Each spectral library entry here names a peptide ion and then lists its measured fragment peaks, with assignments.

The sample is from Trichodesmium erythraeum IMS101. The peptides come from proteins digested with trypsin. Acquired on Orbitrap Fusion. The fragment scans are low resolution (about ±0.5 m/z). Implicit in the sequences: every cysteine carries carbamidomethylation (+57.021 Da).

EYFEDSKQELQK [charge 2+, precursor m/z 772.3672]
mz:129.15 ab:215 (y1-H2O), mz:147.18 ab:160 (y1),
mz:216.11 ab:359, mz:226.10 ab:198,
mz:244.13 ab:391, mz:247.10 ab:316,
mz:257.13 ab:171 (y2-H2O), mz:258.12 ab:377 (y2-NH3),
mz:265.13 ab:709 (a2), mz:275.08 ab:187 (y2 or b2-H2O),
mz:277.17 ab:219, mz:293.15 ab:249 (b2),
mz:357.19 ab:173, mz:359.22 ab:146,
mz:440.16 ab:186 (b3), mz:499.25 ab:133 (y4-H2O),
mz:517.30 ab:160 (y4), mz:544.40 ab:128,
mz:549.67 ab:146, mz:551.04 ab:199,
mz:552.80 ab:218 (y9²⁺), mz:579.21 ab:140,
mz:597.91 ab:187, mz:600.74 ab:151,
mz:616.45 ab:199, mz:618.69 ab:232,
mz:626.42 ab:244 (y10²⁺ or b10-H2O²⁺), mz:628.27 ab:142 (y5-NH3),
mz:637.42 ab:244, mz:638.78 ab:213,
mz:645.41 ab:155 (y5), mz:652.59 ab:384,
mz:657.03 ab:131, mz:663.45 ab:156,
mz:675.23 ab:207, mz:675.67 ab:214,
mz:677.96 ab:140, mz:679.67 ab:342,
mz:695.98 ab:151, mz:707.86 ab:212 (y11²⁺),
mz:729.46 ab:146, mz:763.37 ab:284 (p-H2O²⁺),
mz:763.90 ab:167, mz:764.46 ab:152,
mz:766.41 ab:140, mz:785.13 ab:274,
mz:812.39 ab:224, mz:835.11 ab:380,
mz:860.45 ab:196 (y7), mz:872.52 ab:192,
mz:943.55 ab:424, mz:959.51 ab:225,
mz:975.52 ab:374 (y8), mz:976.64 ab:130 (y8 M+1),
mz:1030.57 ab:252, mz:1086.49 ab:156 (y9-H2O),
mz:1087.51 ab:711, mz:1088.64 ab:161,
mz:1104.54 ab:389 (y9), mz:1105.58 ab:175 (y9 M+1),
mz:1188.61 ab:1000, mz:1189.61 ab:167,
mz:1251.64 ab:336 (y10), mz:1301.76 ab:215
How sure: high, 99%

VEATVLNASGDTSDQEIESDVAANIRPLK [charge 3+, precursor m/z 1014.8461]
mz:201.15 ab:452 (a2), mz:202.24 ab:381,
mz:229.08 ab:940 (b2), mz:300.11 ab:533 (b3),
mz:355.16 ab:499, mz:373.16 ab:454,
mz:383.15 ab:843, mz:401.22 ab:559 (b4),
mz:411.15 ab:528, mz:482.29 ab:696,
mz:501.18 ab:416, mz:513.36 ab:396 (y4),
mz:537.21 ab:411, mz:546.16 ab:451,
mz:551.18 ab:402, mz:562.16 ab:390,
mz:595.40 ab:390, mz:740.52 ab:571 (y6),
mz:741.41 ab:683, mz:758.29 ab:493,
mz:773.37 ab:390, mz:782.93 ab:473,
mz:785.76 ab:395, mz:795.41 ab:492,
mz:811.54 ab:801 (y7), mz:812.15 ab:530,
mz:813.50 ab:397, mz:820.74 ab:456,
mz:831.41 ab:415, mz:859.20 ab:440,
mz:862.39 ab:654, mz:882.53 ab:821 (y8),
mz:883.54 ab:460 (y8 M+1), mz:926.49 ab:515,
mz:965.50 ab:420, mz:969.96 ab:1000,
mz:981.55 ab:792 (y9), mz:982.70 ab:509 (y9 M+1),
mz:993.77 ab:583 (y18²⁺), mz:1022.59 ab:510,
mz:1038.89 ab:698, mz:1041.98 ab:807,
mz:1079.70 ab:498 (y20²⁺), mz:1080.11 ab:848,
mz:1080.50 ab:737, mz:1090.50 ab:382,
mz:1105.42 ab:385, mz:1123.99 ab:650,
mz:1126.06 ab:421, mz:1159.50 ab:643,
mz:1160.00 ab:477, mz:1162.44 ab:380,
mz:1183.56 ab:685 (y11), mz:1184.68 ab:922,
mz:1215.52 ab:461 (y23²⁺), mz:1216.96 ab:428,
mz:1273.07 ab:539, mz:1312.67 ab:966 (y12),
mz:1313.68 ab:542 (y12 M+1), mz:1314.78 ab:384,
mz:1425.71 ab:643 (y13), mz:1426.68 ab:830,
mz:1555.74 ab:418, mz:1556.63 ab:382
How sure: high, 99%

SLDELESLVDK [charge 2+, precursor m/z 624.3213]
mz:130.21 ab:115, mz:136.17 ab:88,
mz:147.05 ab:92 (y1), mz:173.08 ab:1000 (a2),
mz:174.08 ab:68, mz:175.16 ab:77,
mz:187.14 ab:73, mz:201.15 ab:257 (b2),
mz:215.19 ab:154, mz:217.08 ab:65,
mz:226.14 ab:69, mz:227.12 ab:76,
mz:229.12 ab:70, mz:243.12 ab:213,
mz:244.13 ab:108, mz:245.11 ab:186 (y2-NH3),
mz:251.13 ab:86, mz:261.17 ab:67,
mz:262.18 ab:165 (y2), mz:312.11 ab:127,
mz:314.15 ab:70, mz:316.12 ab:147 (b3),
mz:330.09 ab:89, mz:337.19 ab:79,
mz:356.09 ab:81, mz:358.17 ab:120,
mz:361.17 ab:131 (y3), mz:393.24 ab:74 (y7-H2O²⁺),
mz:397.19 ab:73, mz:415.23 ab:81,
mz:425.16 ab:73, mz:427.15 ab:98 (b4-H2O),
mz:429.13 ab:94, mz:446.74 ab:103,
mz:464.26 ab:107, mz:474.17 ab:80 (y4),
mz:518.38 ab:79, mz:529.09 ab:87,
mz:532.30 ab:64, mz:544.19 ab:85,
mz:556.24 ab:104, mz:561.27 ab:300 (y5),
mz:562.29 ab:98 (y5 M+1), mz:574.21 ab:93,
mz:642.40 ab:77, mz:659.34 ab:67 (a6),
mz:672.23 ab:64 (y6-H2O), mz:690.38 ab:294 (y6),
mz:734.47 ab:83, mz:738.32 ab:83,
mz:777.37 ab:103, mz:795.36 ab:177,
mz:803.44 ab:245 (y7), mz:804.37 ab:94 (y7 M+1),
mz:805.46 ab:96, mz:822.37 ab:152,
mz:823.39 ab:84, mz:828.44 ab:144,
mz:829.46 ab:92, mz:892.49 ab:212,
mz:932.46 ab:177 (y8), mz:1030.51 ab:65 (y9-NH3),
mz:1047.46 ab:382 (y9), mz:1048.47 ab:241 (y9 M+1)
How sure: high, 99%

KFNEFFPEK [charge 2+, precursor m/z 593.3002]
mz:129.16 ab:516 (y1-H2O), mz:130.16 ab:179,
mz:136.08 ab:61, mz:147.07 ab:198 (y1),
mz:185.19 ab:52, mz:199.12 ab:148,
mz:213.14 ab:45, mz:227.12 ab:226,
mz:231.21 ab:167, mz:244.09 ab:102,
mz:245.13 ab:77, mz:258.19 ab:173 (b2-H2O or y2-H2O),
mz:259.14 ab:53, mz:262.18 ab:63,
mz:276.14 ab:203 (y2 or b2), mz:286.09 ab:50,
mz:337.13 ab:77, mz:345.18 ab:58,
mz:355.21 ab:162 (y3-H2O), mz:356.14 ab:64,
mz:373.22 ab:1000 (y3), mz:374.24 ab:249 (y3 M+1),
mz:390.25 ab:46 (b3), mz:391.16 ab:283,
mz:392.14 ab:79, mz:395.27 ab:43,
mz:493.15 ab:59, mz:502.23 ab:97 (b4-NH3 or y4-H2O),
mz:519.26 ab:61 (b4), mz:520.26 ab:238 (y4),
mz:521.22 ab:151, mz:538.22 ab:128,
mz:539.27 ab:45, mz:584.75 ab:73,
mz:585.27 ab:44, mz:621.31 ab:45,
mz:646.30 ab:44, mz:648.27 ab:49 (b5-H2O),
mz:649.22 ab:77, mz:657.35 ab:90,
mz:658.38 ab:52, mz:666.27 ab:120 (b5),
mz:667.36 ab:170 (y5), mz:668.26 ab:59 (y5 M+1),
mz:670.39 ab:52, mz:685.31 ab:46,
mz:766.43 ab:69, mz:768.38 ab:57,
mz:778.37 ab:46 (y6-H2O), mz:785.43 ab:108,
mz:786.39 ab:59, mz:795.39 ab:43 (b6-H2O),
mz:796.34 ab:194 (y6), mz:797.31 ab:61 (y6 M+1),
mz:813.37 ab:244 (b6), mz:814.36 ab:120 (b6 M+1),
mz:893.41 ab:54, mz:910.40 ab:237 (y7 or b7),
mz:911.42 ab:81, mz:921.54 ab:59,
mz:922.48 ab:100, mz:1039.52 ab:45,
mz:1057.51 ab:175 (y8), mz:1058.48 ab:101 (y8 M+1)
How sure: high, 99%

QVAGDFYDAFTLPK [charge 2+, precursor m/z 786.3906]
mz:129.16 ab:130 (y1-H2O), mz:136.10 ab:171 (immonium Y),
mz:147.16 ab:108 (y1), mz:155.09 ab:111,
mz:182.12 ab:218, mz:183.10 ab:438,
mz:200.16 ab:614 (a2), mz:201.12 ab:113,
mz:210.17 ab:94 (b2-H2O), mz:211.12 ab:114 (b2-NH3),
mz:228.12 ab:121 (b2), mz:230.12 ab:102,
mz:244.16 ab:1000 (y2), mz:245.17 ab:90,
mz:281.15 ab:97 (b3-H2O), mz:282.15 ab:196 (b3-NH3),
mz:283.16 ab:89, mz:320.15 ab:96,
mz:338.17 ab:83 (b4-H2O), mz:354.23 ab:92,
mz:355.19 ab:221, mz:357.20 ab:120 (y3),
mz:417.15 ab:120, mz:425.23 ab:176,
mz:426.21 ab:106, mz:442.26 ab:504,
mz:453.17 ab:220 (b5-H2O), mz:454.14 ab:246 (b5-NH3),
mz:458.28 ab:133 (y4), mz:466.26 ab:140,
mz:537.22 ab:120, mz:546.27 ab:93,
mz:554.23 ab:105, mz:555.30 ab:178,
mz:580.23 ab:99, mz:598.24 ab:91,
mz:600.31 ab:102 (b6-H2O), mz:601.20 ab:102 (b6-NH3),
mz:605.33 ab:91 (y5), mz:669.26 ab:124,
mz:676.42 ab:159 (y6), mz:773.42 ab:442 (y7-H2O),
mz:777.89 ab:173, mz:791.44 ab:194 (y7),
mz:792.37 ab:116 (y7 M+1), mz:840.08 ab:96,
mz:878.30 ab:108 (b8-H2O), mz:888.46 ab:431,
mz:889.47 ab:86, mz:942.47 ab:133,
mz:943.43 ab:100, mz:949.35 ab:87 (b9-H2O),
mz:954.52 ab:190 (y8), mz:955.49 ab:87 (y8 M+1),
mz:1001.53 ab:299, mz:1072.59 ab:329,
mz:1073.55 ab:110, mz:1101.47 ab:132 (y9),
mz:1173.54 ab:504, mz:1174.61 ab:159,
mz:1179.49 ab:116, mz:1273.63 ab:89 (y11),
mz:1343.62 ab:185, mz:1344.65 ab:157 (y12)
How sure: high, 99%